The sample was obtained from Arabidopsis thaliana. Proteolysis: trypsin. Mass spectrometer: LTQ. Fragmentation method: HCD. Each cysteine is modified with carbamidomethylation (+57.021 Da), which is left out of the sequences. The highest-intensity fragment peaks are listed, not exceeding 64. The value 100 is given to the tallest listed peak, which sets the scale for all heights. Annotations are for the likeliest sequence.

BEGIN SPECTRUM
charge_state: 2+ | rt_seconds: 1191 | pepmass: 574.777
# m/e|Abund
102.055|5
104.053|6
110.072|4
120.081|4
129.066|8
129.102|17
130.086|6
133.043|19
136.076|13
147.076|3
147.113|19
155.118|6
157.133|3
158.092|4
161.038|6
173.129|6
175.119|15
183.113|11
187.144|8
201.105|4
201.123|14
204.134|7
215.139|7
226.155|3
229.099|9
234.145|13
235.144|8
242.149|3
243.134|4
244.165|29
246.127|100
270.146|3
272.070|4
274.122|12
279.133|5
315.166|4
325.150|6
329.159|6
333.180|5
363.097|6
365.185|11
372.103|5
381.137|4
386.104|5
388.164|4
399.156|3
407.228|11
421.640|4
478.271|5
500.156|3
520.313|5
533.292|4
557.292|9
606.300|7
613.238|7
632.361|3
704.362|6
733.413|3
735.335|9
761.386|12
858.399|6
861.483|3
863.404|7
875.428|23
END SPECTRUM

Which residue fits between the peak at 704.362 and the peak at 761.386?
The observed gap, 57.024, agrees with the residue mass of glycine (G), 57.021.

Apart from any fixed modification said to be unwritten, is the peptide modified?
No modifications to list.

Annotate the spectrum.
102.055 is E immonium, 104.053 is M immonium, 129.102 is y1-H2O, 130.086 is y1-NH3, 133.043 is a1, 147.113 is y1, 215.139 is int EI-CO, 234.145 is y2, 243.134 is int EI, 246.127 is a2, 274.122 is b2, 365.185 is y3, 388.164 is b3, 478.271 is y4, 704.362 is y6, 761.386 is y7, 858.399 is y8-NH3, 875.428 is y8

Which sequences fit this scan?
CINGPEIMSK
Probability correct: 99%
Also possible: -

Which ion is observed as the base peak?
The signal at m/z 246.127 is annotated a2: the first 2 residues (CI), charge 1+, minus CO.

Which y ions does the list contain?
y1, y2, y3, y4, y6, y7 and y8.

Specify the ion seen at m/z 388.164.
The annotation at m/z 388.164 is b3, which stands for the first 3 residues (CIN), charge 1+.

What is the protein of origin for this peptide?
Cell division control protein 48 homolog A (CDC48A, P54609), residues 271 to 280 (other genes whose proteins hold it: 7).